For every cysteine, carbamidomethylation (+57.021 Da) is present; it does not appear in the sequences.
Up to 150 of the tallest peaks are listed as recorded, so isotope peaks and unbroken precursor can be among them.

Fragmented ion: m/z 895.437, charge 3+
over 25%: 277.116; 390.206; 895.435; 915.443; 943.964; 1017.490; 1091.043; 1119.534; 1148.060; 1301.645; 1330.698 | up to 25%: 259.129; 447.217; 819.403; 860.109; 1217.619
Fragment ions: y7 at 819.403; y11 at 1217.619; y12 at 1330.698; y16++ at 915.443; y17++ at 943.964; y18++ at 1017.490; y19++ at 1091.043; y20++ at 1119.534; y21++ at 1148.060; b2 at 277.116; b3 at 390.206; b4 at 447.217; prec+++ at 895.435
Top candidate: [Acetyl]-SFLGGFFGPICEIDVALNDGETRK (fairly confident)
Modifications: acetylation on the N-terminus
Elemental formula: C120H182N30O38S
Cleavages seen: 10 of 23
Protein: Vacuolar protein sorting-associated protein 26A (Vps26a, P40336)
Species: Mus musculus
Measured neutral mass: 2683.289 Da
Order taken from the database: S1-F2, P9-E12, D14-L17, N18-K24

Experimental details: Material from Mus musculus was analysed. Sample conditions: time: adult. Protease: trypsin. What were the spectra measured on? TripleTOF 5600.